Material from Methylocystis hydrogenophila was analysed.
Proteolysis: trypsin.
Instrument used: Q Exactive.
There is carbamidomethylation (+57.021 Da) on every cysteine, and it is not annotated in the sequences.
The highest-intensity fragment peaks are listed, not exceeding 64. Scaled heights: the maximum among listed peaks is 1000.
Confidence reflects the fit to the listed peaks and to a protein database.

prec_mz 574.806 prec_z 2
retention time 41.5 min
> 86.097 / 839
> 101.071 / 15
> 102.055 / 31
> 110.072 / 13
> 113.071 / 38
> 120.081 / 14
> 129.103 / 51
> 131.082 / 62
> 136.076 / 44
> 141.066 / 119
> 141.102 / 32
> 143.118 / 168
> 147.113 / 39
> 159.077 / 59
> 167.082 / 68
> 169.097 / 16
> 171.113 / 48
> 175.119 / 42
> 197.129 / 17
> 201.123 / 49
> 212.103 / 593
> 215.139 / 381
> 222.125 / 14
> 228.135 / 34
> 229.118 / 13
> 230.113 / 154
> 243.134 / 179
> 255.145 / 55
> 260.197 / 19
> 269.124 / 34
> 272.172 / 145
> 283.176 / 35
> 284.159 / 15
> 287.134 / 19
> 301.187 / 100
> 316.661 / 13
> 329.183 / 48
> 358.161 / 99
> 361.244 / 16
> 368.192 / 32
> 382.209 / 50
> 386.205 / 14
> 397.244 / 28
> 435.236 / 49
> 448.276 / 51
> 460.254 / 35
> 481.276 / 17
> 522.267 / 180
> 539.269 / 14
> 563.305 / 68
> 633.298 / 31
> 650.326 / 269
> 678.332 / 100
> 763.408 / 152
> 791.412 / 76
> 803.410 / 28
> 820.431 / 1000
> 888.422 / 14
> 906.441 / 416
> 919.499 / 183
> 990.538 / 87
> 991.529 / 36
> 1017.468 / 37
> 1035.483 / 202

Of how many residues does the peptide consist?
The peptide is 11 residues long.

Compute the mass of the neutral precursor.
The m/z less the proton mass (1.00728), all multiplied by 2, is 1147.597 Da.

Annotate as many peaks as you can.
imm. L/I 86.097, imm. Q 101.071, a2 131.082, imm. Y 136.076, b2-H2O 141.066, AV-CO internal 143.118, b2 159.077, AV internal 171.113, y1 175.119, b3-H2O 212.103, AVG internal 228.135, b3 230.113, y2-NH3 255.145, y2 272.172, a4 301.187, y5-H2O^2 316.661, b4 329.183, b5-H2O 368.192, y6^2 382.209, b5 386.205, y3 435.236, y8^2 460.254, b6-H2O 481.276, y4 522.267, y5-NH3 633.298, y5 650.326, y6 763.408, y7-NH3 803.410, y7 820.431, y8 919.499, y9 990.538

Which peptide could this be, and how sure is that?
GTAVGLQSYPR
Confidence: near certain, 99%
Probably co-isolated: IEDIDDSTLK/2 at m/z 574.79, with y1 147.113, b2 243.134, y2 260.197, b3 358.161, y3 361.244, y4 448.276, y5 563.305, y6 678.332, y7 791.412, y8 906.441, y9 1035.483